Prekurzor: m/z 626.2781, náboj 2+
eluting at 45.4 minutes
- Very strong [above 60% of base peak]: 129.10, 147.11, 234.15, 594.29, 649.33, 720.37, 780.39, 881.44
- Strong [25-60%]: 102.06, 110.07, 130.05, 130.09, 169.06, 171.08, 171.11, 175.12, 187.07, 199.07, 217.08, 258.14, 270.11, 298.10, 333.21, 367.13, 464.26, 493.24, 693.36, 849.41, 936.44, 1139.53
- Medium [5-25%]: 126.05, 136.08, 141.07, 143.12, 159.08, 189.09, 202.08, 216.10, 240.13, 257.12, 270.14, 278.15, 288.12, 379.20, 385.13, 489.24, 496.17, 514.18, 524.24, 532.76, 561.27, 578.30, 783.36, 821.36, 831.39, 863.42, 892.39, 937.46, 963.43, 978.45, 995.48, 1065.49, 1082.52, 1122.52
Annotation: 147.11 (y(1)+), 234.15 (y(2)+), 333.21 (y(3)+), 464.26 (y(4)+), 578.30 (y(5)+), 649.33 (y(6)+), 720.37 (y(7)+), 849.41 (y(8)+), 936.44 (y(9)+), 1065.49 (y(10)+), 187.07 (b(2)+), 129.10 (y(1)-H2O+), 130.09 (y(1)-NH3+), 561.27 (y(5)-NH3+), 524.24 (y(10)-H2O++), 169.06 (b(2)-H2O+), 298.10 (b(3)-H2O+), 385.13 (b(4)-H2O+), 514.18 (b(5)-H2O+), 102.06 (a(1)+), 159.08 (a(2)+), 288.12 (a(3)+), 257.12 (internal AAN)
ID: EGESEAANMVSK
Estimated confidence: 99%
Runners-up: none close
Modifications: none; Calculated monoisotopic mass: 1250.5449 Da; Bonds covered: 10 of 11; Residues whose order the peaks leave open: E1-G2

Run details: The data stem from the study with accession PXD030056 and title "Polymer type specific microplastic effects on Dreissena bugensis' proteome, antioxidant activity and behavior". Source organism: Dreissena rostriformis bugensis. Protease: trypsin. Data acquired on Q Exactive HF-X.